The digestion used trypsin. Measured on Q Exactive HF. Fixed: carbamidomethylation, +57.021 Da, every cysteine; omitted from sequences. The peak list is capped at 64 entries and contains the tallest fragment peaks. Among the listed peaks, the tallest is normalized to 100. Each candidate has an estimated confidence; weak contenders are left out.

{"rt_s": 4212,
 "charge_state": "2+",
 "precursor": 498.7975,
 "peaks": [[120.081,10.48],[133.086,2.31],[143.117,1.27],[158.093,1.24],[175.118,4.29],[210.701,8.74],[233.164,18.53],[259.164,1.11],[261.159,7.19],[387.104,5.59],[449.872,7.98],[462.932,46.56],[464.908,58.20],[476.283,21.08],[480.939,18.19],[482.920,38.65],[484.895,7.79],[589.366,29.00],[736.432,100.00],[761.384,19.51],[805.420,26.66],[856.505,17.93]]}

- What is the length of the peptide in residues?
  Residue count: 8.

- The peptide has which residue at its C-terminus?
  Arginine, R.

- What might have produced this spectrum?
  1. FIFLLSTR, 99%

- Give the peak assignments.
  120.081  F immonium
158.093  y1-NH3
175.118  y1
233.164  a2
261.159  b2
476.283  y4
589.366  y5
736.432  y6

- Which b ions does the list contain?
  b2.

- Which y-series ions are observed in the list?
  y1, y4, y5 and y6.

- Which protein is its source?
  Chromatin-remodelling complex ATPase ISWI2 (CHLRE_12g508150v5, Q4JLR9), residues 548 to 555.

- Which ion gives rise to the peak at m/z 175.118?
  What appears at m/z 175.118 is y1, namely the last residue (R), charge 1+.